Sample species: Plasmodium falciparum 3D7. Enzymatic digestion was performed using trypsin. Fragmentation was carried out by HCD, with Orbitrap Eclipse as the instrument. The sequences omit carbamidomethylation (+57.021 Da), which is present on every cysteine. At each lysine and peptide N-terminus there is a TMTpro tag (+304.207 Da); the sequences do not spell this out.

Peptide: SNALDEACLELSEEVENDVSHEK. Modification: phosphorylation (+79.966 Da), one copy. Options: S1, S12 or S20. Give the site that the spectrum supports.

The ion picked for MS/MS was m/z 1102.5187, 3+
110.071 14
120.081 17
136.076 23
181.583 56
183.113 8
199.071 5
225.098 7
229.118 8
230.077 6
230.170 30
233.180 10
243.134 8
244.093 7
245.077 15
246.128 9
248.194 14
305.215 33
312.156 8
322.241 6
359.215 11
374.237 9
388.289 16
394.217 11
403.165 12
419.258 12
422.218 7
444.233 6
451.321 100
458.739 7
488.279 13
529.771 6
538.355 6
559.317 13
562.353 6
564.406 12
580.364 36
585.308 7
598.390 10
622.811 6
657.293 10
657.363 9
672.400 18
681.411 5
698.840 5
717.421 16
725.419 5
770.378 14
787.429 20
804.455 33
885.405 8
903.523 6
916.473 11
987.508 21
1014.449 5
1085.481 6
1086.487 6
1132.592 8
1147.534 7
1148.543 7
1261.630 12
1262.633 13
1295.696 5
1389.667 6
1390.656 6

The modification is placed on S1, which gives S[Phospho]NALDEACLELSEEVENDVSHEK. Take b3 at 657.293, b4 at 770.378 and b5 at 885.405: this evidence fits S1 and not S12. Placement on S1 fits b3 at 657.293, b4 at 770.378 and y4 at 804.455; placement on S20 does not.

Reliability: 99%
Ion assignments: y1 (451.32), y2 (580.36), tag ion (305.22), y4 (804.46), b7-98 (987.51), b5-98 (787.43), b4-98 (672.40), y3 (717.42), internal DE (245.08), immonium H (110.07), b4 (770.38), b2-98 (488.28), y8 iso1 (1262.63), b3-98 (559.32), y8 (1261.63), internal CLE (403.17), b6-98 (916.47), y3^2 (359.22), y4-17^2 (394.22), b3 (657.29), internal LE (243.13), y7 (1132.59), internal LD (229.12), b5 (885.41), b8-98 iso1 (1148.54), internal SH (225.10), b8-98 (1147.53), internal EN (244.09), y5 (903.52), b7 iso1 (1086.49), internal ND (230.08), y8-17^2 (622.81), b10-98 (1389.67), y2-18 (562.35), b7 (1085.48), b6 (1014.45)